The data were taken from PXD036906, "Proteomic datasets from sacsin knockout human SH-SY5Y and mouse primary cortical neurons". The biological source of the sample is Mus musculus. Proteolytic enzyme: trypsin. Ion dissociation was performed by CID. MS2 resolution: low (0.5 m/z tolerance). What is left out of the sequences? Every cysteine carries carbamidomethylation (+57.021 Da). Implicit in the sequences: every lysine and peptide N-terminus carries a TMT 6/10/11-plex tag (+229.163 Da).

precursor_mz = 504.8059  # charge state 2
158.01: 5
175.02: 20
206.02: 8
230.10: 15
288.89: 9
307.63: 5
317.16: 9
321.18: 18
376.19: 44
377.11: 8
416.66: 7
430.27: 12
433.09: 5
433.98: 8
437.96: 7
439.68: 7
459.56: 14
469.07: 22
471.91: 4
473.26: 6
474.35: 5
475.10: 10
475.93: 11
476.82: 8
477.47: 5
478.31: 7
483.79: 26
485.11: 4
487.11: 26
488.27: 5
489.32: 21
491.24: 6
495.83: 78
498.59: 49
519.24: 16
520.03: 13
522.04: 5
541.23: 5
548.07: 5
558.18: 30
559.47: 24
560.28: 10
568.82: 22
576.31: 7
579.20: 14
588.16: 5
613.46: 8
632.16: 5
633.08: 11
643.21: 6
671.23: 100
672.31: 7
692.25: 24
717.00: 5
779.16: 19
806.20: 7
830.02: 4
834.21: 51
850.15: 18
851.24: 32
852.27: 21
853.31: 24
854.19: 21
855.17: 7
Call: SLGALYR
Probability: 0.98
Modified residues: only the fixed ones
Elemental formula: C43[13C]4H78N11[15N]O12
Precursor mass error: +0.6 ppm
Explained intensity: 40%
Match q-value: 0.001
Protein's organism: Mus musculus
Neutral mass: 1007.597 Da
Order not fixed by the main ion series: none
Peaks accounted for:
y1	175.02
y5	579.20
y6	692.25
b1	317.16
b2	430.27
b3	487.11
b4	558.18
b5	671.23
b6	834.21
y1-NH3	158.01
y3-H2O	433.09
b3-H2O	469.07
prec-H2O++	495.83
b3 iso1	488.27
b5 iso1	672.31